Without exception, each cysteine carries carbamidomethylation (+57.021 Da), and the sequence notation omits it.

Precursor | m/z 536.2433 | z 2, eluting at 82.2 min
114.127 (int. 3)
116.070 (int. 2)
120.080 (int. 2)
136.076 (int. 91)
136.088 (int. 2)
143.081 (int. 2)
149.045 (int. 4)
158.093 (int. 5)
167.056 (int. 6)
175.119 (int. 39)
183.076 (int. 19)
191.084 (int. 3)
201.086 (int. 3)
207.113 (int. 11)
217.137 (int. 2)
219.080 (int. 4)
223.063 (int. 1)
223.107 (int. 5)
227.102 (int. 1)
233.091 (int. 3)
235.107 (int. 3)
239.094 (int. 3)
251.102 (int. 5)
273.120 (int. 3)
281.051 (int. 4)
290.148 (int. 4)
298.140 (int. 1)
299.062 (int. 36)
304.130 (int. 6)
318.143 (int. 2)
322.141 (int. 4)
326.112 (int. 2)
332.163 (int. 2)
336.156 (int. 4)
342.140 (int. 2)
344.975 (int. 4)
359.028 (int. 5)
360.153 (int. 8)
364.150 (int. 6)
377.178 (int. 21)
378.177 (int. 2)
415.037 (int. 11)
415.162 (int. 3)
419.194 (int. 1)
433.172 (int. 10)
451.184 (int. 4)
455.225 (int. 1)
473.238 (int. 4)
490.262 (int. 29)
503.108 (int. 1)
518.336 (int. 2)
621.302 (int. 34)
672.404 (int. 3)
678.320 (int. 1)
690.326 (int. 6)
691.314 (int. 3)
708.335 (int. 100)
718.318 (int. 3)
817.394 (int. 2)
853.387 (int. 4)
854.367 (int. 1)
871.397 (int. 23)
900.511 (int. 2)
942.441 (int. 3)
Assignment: (ac)-SAYSMLSDR
Estimated confidence: 0.99
Formula: C44H70N12O17S; Monoisotopic mass: 1070.4703 Da; Error: +1.7 ppm; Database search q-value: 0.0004; Precursor neutral mass: 1070.472 Da
Annotation:
imm Y: 136.076
y1-NH3: 158.093
y1: 175.119
b2-H2O: 183.076
internal-SM-CO: 191.084
b2: 201.086
internal-AY-CO: 207.113
internal-SM: 219.080
internal-YS-CO: 223.107
internal-YS-H2O: 233.091
internal-AY: 235.107
internal-YS: 251.102
y2-NH3: 273.120
y2: 290.148
internal-AYS-H2O: 304.130
internal-AYS: 322.141
internal-SML: 332.163
a3: 336.156
y3-NH3: 360.153
b3: 364.150
y3: 377.178
internal-SMLS: 419.194
b4-H2O: 433.172
b4: 451.184
y4-NH3: 473.238
y4: 490.262
y5: 621.302
y6-H2O: 690.326
y6-NH3: 691.314
y6: 708.335
y7-H2O: 853.387
y7-NH3: 854.367
y7: 871.397
y8: 942.441

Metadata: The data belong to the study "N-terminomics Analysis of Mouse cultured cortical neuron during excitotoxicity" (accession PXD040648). Material from Mus musculus was analysed. Digestion: trypsin. Measured on LTQ Orbitrap (HCD).